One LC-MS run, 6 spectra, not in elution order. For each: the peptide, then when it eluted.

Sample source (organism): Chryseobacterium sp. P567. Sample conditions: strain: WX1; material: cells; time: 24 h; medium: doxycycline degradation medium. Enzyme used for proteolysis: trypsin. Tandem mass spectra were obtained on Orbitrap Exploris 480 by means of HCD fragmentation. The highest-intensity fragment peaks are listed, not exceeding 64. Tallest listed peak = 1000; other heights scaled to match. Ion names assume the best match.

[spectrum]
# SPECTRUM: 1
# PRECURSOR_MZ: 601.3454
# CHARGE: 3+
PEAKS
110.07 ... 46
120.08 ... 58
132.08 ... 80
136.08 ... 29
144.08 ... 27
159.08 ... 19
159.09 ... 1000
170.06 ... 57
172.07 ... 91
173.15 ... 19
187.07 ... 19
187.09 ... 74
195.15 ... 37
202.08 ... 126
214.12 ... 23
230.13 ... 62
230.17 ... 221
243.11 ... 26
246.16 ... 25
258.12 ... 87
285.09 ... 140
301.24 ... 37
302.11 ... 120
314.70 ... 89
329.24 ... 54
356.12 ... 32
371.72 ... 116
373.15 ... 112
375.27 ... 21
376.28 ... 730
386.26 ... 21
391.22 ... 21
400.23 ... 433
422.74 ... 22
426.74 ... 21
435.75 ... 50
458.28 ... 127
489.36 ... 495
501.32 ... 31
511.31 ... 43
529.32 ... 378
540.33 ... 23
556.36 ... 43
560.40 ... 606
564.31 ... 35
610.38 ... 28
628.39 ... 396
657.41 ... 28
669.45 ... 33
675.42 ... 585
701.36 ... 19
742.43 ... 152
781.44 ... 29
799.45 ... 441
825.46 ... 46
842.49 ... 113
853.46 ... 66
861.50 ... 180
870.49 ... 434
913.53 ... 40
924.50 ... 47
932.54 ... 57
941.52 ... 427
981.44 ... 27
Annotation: 159.09 imm(W), 376.28 y1, 560.40 y3, 675.42 y4, 489.36 y2, 799.45 b6, 870.49 b7, 941.52 b8, 628.39 b4, 529.32 b3, 230.17 cleaved tag, 861.50 y5, 742.43 b5, 458.28 b2, 302.11 internal-WD, 842.49 a7, 373.15 internal-AWD, 172.07 internal-NG, 258.12 internal-AW, 853.46 b7-NH3, 230.13 internal-AW-CO, 932.54 y6, 329.24 b1, 924.50 b8-NH3, 511.31 b3-H2O, 913.53 a8, 301.24 a1, 501.32 a3, 781.44 b6-H2O, 657.41 y4-H2O, 610.38 b4-H2O, 144.08 internal-NG-CO, 243.11 internal-NGA, 214.12 internal-VN, 422.74 y5-NH3²⁺, 159.08 internal-DA-CO, 187.07 internal-DA
Peptide call: (tmt)-VEAVNGAAWDALK(tmt) (prob. 99%)
Elution time: 36.3 minutes

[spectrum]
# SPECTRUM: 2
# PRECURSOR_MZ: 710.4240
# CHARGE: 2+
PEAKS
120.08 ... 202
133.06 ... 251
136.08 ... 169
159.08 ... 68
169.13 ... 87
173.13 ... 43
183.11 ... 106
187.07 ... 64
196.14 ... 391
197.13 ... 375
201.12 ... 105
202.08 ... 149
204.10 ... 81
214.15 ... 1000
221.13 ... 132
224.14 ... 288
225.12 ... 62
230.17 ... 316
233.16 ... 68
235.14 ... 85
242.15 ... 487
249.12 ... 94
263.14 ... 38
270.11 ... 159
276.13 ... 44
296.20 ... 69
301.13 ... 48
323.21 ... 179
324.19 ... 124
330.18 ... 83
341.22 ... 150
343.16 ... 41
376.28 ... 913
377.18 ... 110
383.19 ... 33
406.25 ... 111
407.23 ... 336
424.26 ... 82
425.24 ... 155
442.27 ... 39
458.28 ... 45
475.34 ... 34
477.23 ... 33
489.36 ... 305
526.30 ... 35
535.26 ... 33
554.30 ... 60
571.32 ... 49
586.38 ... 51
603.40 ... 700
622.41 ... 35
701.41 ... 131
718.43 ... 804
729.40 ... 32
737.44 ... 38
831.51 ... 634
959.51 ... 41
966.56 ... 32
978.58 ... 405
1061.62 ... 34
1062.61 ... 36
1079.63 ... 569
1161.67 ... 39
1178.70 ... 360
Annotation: 214.15 a2, 376.28 y1, 718.43 y4, 603.40 y3, 831.51 y5, 1079.63 y7, 242.15 b2, 978.58 y6, 1178.70 y8, 230.17 cleaved tag, 489.36 y2, 224.14 b2-H2O, 120.08 imm(F), 323.21 b3-H2O, 425.24 b4-NH3, 341.22 b3, 221.13 internal-TF-CO, 324.19 b3-NH3, 183.11 internal-VT-H2O, 201.12 internal-VT, 249.12 internal-TF, 424.26 b4-H2O, 225.12 b2-NH3, 586.38 y3-NH3, 571.32 b5-H2O, 173.13 internal-VT-CO, 343.16 internal-LDN, 1161.67 y8-NH3, 442.27 b4, 1062.61 y7-NH3, 1061.62 y7-H2O, 477.23 internal-TFLD
Peptide call: QIVTFLDNIK(tmt) (prob. 99%)
Elution time: 37.7 minutes

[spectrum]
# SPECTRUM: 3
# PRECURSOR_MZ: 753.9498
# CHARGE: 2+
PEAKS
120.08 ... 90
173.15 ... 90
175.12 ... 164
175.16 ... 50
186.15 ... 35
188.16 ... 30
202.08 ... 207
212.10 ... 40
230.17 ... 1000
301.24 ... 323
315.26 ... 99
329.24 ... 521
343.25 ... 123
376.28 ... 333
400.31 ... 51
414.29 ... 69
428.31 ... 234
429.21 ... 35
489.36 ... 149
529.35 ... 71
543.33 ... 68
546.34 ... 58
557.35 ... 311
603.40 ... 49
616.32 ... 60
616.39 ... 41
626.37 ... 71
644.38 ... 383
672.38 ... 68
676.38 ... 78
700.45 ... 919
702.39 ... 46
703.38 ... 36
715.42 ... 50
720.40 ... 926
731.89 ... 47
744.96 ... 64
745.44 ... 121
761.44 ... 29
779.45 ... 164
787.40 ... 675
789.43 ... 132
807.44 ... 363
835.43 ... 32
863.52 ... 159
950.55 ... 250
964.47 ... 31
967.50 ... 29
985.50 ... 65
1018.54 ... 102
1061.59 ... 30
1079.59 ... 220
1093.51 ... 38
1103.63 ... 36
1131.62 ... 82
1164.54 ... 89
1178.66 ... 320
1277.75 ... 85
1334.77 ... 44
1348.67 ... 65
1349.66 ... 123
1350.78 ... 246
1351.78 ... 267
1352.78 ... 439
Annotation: 230.17 cleaved tag, 700.45 y4, 329.24 b1, 644.38 b4, 807.44 b5, 376.28 y1, 301.24 a1, 1178.66 y8, 557.35 b3, 950.55 y6, 428.31 b2, 1079.59 y7, 779.45 a5, 863.52 y5, 489.36 y2, 789.43 b5-H2O, 745.44 precursor-NH3²⁺, 1018.54 b7, 1131.62 b8, 626.37 b4-H2O, 529.35 a3, 400.31 a2, 603.40 y3, 616.39 a4, 212.10 internal-PN, 1103.63 a8, 1061.59 y7-H2O
Peptide call: (tmt)-VVESYPNLK(tmt) (prob. 99%)
Elution time: 30.1 minutes

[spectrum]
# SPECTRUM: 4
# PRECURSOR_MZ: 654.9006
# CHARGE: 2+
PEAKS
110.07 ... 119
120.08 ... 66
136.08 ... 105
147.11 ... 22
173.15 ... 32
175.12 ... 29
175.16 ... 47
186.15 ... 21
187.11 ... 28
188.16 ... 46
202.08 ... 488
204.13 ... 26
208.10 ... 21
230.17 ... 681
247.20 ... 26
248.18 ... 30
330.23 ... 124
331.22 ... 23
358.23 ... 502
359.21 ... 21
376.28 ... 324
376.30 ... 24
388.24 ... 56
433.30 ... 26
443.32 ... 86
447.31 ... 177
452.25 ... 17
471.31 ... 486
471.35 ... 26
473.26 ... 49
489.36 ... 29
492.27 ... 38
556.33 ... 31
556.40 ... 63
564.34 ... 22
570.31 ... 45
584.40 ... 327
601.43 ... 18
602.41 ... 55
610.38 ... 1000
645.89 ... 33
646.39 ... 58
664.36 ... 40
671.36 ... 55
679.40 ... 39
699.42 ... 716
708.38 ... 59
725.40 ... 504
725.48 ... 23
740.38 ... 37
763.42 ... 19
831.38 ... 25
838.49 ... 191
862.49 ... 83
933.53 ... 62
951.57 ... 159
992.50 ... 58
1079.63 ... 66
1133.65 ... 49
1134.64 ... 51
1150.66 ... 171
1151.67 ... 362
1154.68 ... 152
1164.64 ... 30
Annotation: 610.38 y3, 699.42 b4, 230.17 cleaved tag, 725.40 y4, 358.23 b1, 471.31 b2, 584.40 b3, 376.28 y1, 838.49 y5, 447.31 y2, 951.57 y6, 330.23 a1, 136.08 imm(Y), 443.32 a2, 862.49 b5, 556.40 a3, 933.53 b6, 708.38 y4-NH3, 646.39 precursor-NH3²⁺, 645.89 precursor-H2O²⁺
Peptide call: (tmt)-QLIN(deam)YAK(tmt) (prob. 99%)
Elution time: 27.8 minutes

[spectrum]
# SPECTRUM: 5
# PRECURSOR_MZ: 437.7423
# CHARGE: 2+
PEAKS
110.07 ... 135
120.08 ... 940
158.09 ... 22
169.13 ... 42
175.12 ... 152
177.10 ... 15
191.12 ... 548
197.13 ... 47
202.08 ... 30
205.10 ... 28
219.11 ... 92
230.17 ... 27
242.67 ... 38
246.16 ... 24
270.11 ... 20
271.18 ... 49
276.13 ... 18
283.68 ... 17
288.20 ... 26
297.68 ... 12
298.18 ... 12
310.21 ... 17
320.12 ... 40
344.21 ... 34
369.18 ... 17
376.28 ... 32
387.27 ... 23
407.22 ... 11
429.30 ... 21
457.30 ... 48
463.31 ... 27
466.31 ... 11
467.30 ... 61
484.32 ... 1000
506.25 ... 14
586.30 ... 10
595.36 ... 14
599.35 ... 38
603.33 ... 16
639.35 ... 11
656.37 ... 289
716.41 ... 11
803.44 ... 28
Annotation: 484.32 y4, 120.08 imm(F), 191.12 a2, 656.37 y6, 175.12 y1, 219.11 b2, 467.30 y4-NH3, 271.18 y2-NH3, 197.13 internal-PV, 169.13 internal-PV-CO, 320.12 internal-FGD, 242.67 y4²⁺, 599.35 y5, 205.10 internal-FG, 803.44 y7, 288.20 y2, 387.27 y3, 158.09 y1-NH3, 270.11 internal-GDP, 276.13 b3, 310.21 internal-PVL, 369.18 internal-GDPV, 177.10 internal-FG-CO, 466.31 y4-H2O, 639.35 y6-NH3
Peptide call: AFGDPVLR (prob. 99%)
Elution time: 21.1 minutes

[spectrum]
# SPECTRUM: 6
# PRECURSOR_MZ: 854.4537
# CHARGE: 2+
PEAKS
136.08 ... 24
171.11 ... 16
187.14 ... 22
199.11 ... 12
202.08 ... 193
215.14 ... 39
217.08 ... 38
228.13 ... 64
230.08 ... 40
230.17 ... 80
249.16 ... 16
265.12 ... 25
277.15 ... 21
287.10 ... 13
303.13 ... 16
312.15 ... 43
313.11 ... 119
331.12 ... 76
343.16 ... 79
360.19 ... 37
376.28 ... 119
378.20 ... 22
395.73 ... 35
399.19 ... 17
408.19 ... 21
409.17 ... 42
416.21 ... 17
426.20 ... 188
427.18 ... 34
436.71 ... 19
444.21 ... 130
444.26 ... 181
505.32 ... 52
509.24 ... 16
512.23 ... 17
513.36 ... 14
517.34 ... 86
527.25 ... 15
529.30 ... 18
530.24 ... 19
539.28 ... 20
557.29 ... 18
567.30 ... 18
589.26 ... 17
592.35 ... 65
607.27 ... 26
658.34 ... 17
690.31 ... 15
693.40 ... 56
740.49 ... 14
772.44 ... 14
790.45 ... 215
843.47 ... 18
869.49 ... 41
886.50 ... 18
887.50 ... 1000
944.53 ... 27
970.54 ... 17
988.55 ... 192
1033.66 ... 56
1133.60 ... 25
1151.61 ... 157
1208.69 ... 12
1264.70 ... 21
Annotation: 887.50 y6, 790.45 y5, 988.55 y7, 426.20 b4-H2O, 444.26 y6²⁺, 1151.61 y8, 444.21 b4, 313.11 internal-NDT-H2O, 376.28 y1, 230.17 cleaved tag, 343.16 b3, 331.12 internal-NDT, 592.35 y3, 228.13 b2, 693.40 y4, 505.32 y2, 869.49 y6-H2O, 230.08 internal-ND, 215.14 internal-TI, 217.08 internal-DT, 360.19 internal-TIY-H2O, 427.18 b4-NH3, 1133.60 y8-H2O, 265.12 internal-YT, 136.08 imm(Y), 378.20 internal-TIY, 187.14 internal-TI-CO, 1264.70 y9, 277.15 internal-IY, 539.28 b5-H2O, 557.29 b5, 567.30 y8-H2O²⁺, 529.30 a5, 512.23 internal-PPTSE, 416.21 a4, 970.54 y7-H2O, 171.11 internal-TP-CO, 249.16 internal-IY-CO, 772.44 y5-H2O, 199.11 internal-TP
Peptide call: INDTIYTPPTSEK(tmt) (prob. 99%)
Elution time: 23.6 minutes